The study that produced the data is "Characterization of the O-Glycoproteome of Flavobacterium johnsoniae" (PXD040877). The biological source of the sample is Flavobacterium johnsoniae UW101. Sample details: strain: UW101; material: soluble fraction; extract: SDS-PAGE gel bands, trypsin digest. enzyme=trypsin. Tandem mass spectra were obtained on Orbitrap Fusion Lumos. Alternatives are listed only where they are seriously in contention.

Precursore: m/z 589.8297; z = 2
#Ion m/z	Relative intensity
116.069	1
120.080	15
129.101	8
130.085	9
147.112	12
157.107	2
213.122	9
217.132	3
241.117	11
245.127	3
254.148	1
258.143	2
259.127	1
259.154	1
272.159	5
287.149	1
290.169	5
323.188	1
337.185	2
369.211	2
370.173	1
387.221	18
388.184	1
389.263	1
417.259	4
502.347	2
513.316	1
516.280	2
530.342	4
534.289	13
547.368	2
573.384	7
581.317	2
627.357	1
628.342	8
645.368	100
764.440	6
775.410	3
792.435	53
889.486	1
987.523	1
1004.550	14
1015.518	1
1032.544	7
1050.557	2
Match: RFLIDFPE(me)K (highly likely, 90%)
Modifications: methylation on E8
Formula: C57H87N13O14
Intensity explained: 93%
Protein match: Fused isobutyryl-CoA mutase (icmF, A5FHG1)
Organism: Flavobacterium johnsoniae
Annotation: {"F immonium": 120.08, "y1-H2O": 129.10, "y1-NH3": 130.09, "y1": 147.11, "internal-PE(me)-CO": 213.12, "internal-FP-CO": 217.13, "internal-PE(me)": 241.12, "internal-FP": 245.13, "y2-H2O": 272.16, "b2-NH3": 287.15, "y2": 290.17, "b5²⁺": 323.19, "y3-H2O": 369.21, "internal-FPE(me)-H2O": 370.17, "y3": 387.22, "internal-FPE(me)": 388.18, "a3": 389.26, "b3": 417.26, "a4": 502.35, "b4-NH3": 513.32, "y4-H2O": 516.28, "b4": 530.34, "y4": 534.29, "precursor-NH3²⁺": 581.32, "b5-H2O": 627.36, "b5-NH3": 628.34, "b5": 645.37, "a6": 764.44, "b6-NH3": 775.41, "b6": 792.44, "b7": 889.49, "a8": 1004.55, "b8-NH3": 1015.52, "b8": 1032.54}